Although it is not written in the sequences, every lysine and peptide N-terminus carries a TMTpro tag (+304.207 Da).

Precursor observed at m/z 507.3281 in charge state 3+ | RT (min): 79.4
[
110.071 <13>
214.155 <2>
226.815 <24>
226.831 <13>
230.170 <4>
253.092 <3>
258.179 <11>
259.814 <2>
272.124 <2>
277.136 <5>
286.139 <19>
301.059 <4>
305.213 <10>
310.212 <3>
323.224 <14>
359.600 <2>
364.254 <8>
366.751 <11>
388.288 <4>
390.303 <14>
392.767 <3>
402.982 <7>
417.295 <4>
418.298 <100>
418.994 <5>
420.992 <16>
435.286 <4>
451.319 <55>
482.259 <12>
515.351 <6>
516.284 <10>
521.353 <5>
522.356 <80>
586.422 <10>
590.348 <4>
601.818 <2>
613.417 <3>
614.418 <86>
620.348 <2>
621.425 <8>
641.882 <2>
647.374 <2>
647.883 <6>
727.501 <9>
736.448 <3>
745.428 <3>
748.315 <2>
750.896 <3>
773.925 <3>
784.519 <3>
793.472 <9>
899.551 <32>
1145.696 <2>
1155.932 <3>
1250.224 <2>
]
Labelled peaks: 451.319 -> y_1+, 522.356 -> y_2+, 621.425 -> y_3+, 736.448 -> y_4+, 793.472 -> y_5+, 418.298 -> b_1+, 515.351 -> b_2+, 614.418 -> b_3+, 727.501 -> b_4+, 784.519 -> b_5+, 899.551 -> b_6+, 390.303 -> a_1+, 586.422 -> a_3+, 272.124 -> GDV internal, 286.139 -> LGD internal, 310.212 -> PVL internal, 482.259 -> PVLGD internal, 305.213 -> cleaved tag
Matches:
1. IPVLGDVAK, probability 99%
Mods: only the fixed ones | Monoisotopic mass: 1518.9631 Da | Precursor error: -0.4 ppm | Share of listed intensity explained: 68% | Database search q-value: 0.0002 | Protein: Hypothetical zinc metalloprotease (Bd3787, Q6MGY2) | Species: Bdellovibrio bacteriovorus | Neutral mass: 1518.962 Da | Residues the ladder does not order: none

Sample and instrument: This sample is of Bdellovibrio bacteriovorus HD100 origin. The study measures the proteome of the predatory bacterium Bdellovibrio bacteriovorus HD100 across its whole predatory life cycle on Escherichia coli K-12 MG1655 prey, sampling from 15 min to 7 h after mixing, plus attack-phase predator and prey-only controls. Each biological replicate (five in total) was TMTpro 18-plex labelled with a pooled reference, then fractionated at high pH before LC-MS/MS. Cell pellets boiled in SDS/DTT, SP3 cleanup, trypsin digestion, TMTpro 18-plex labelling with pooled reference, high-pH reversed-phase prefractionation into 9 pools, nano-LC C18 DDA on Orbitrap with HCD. The sample: strain: HD100 and K-12 MG1655; material: cell pellet; genotype: wild type; medium: Ca/HEPES buffer. Proteolysis was carried out with trypsin. Acquisition was done on Orbitrap Fusion Lumos.